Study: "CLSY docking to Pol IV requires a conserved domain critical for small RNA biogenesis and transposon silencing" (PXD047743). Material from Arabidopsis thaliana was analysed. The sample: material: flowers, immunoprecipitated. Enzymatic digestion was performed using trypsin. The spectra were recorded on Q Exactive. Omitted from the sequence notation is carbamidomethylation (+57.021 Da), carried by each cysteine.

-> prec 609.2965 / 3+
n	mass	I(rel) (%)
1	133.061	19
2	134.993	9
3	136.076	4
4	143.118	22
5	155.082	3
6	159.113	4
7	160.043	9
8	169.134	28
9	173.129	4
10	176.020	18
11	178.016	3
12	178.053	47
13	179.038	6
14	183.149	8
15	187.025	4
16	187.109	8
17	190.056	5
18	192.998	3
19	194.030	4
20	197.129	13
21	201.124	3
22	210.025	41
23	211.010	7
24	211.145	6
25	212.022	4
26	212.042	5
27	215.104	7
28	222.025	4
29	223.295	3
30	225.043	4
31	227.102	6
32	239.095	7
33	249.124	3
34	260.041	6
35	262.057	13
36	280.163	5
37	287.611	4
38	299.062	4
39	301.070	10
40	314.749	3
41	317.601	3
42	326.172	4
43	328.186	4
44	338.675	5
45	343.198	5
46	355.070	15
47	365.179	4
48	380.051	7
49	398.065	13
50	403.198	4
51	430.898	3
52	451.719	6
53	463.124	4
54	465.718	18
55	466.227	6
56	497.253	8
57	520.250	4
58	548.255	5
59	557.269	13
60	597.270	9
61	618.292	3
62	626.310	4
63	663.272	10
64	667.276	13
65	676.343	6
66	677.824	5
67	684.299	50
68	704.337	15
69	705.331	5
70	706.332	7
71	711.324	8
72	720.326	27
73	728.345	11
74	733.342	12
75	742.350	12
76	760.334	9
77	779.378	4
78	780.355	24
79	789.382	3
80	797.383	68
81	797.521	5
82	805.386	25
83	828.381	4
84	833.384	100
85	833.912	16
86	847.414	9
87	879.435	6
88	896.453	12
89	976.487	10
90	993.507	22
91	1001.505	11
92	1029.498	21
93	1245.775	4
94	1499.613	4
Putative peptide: unassigned